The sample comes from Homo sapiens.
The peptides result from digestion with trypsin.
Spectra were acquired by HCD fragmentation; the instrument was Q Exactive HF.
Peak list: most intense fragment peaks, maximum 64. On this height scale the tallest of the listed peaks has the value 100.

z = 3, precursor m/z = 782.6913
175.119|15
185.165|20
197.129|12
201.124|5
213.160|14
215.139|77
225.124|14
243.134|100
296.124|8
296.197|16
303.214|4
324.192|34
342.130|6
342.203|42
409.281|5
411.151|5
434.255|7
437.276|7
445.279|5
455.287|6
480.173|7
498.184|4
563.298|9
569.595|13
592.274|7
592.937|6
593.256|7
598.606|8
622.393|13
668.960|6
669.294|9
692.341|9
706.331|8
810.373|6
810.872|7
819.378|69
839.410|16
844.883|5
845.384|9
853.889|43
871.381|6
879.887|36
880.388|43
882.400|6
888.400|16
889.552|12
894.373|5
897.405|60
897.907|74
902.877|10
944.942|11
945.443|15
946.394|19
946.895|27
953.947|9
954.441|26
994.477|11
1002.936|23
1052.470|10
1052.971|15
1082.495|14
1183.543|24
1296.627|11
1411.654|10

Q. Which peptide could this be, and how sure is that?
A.
  ELVLSS[+79.9663]PEDLTQDFEEMKR, 0.99

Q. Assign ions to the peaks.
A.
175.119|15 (y1)
185.165|20 (internal LV-CO)
197.129|12 (?)
201.124|5 (internal LS)
213.160|14 (internal LV)
215.139|77 (a2)
225.124|14 (b2-H2O)
243.134|100 (b2)
296.124|8 (?)
296.197|16 (?)
303.214|4 (y2)
324.192|34 (b3-H2O)
342.130|6 (internal PED)
342.203|42 (b3)
409.281|5 (?)
411.151|5 (?)
434.255|7 (y3)
437.276|7 (b4-H2O)
445.279|5 (?)
455.287|6 (b4)
480.173|7 (?)
498.184|4 (?)
563.298|9 (y4)
569.595|13 (?)
592.274|7 (y9(2+))
592.937|6 (?)
593.256|7 (?)
598.606|8 (?)
622.393|13 (?)
668.960|6 (y16(3+))
669.294|9 (y16(3+) iso1)
692.341|9 (y5)
706.331|8 (y11(2+))
810.373|6 (y13-H2O(2+))
810.872|7 (y13-NH3(2+))
819.378|69 (y13(2+))
839.410|16 (y6)
844.883|5 (?)
845.384|9 (?)
853.889|43 (y14-H3PO4(2+))
871.381|6 (?)
879.887|36 (?)
880.388|43 (?)
882.400|6 (?)
888.400|16 (?)
889.552|12 (?)
894.373|5 (y14-NH3(2+))
897.405|60 (y15-H3PO4(2+))
897.907|74 (y15-H3PO4(2+) iso1)
902.877|10 (y14(2+))
944.942|11 (?)
945.443|15 (?)
946.394|19 (y15(2+))
946.895|27 (y15(2+) iso1)
953.947|9 (y16-H3PO4(2+))
954.441|26 (y7)
994.477|11 (?)
1002.936|23 (y16(2+))
1052.470|10 (y17(2+))
1052.971|15 (y17(2+) iso1)
1082.495|14 (y8)
1183.543|24 (y9)
1296.627|11 (y10)
1411.654|10 (y11)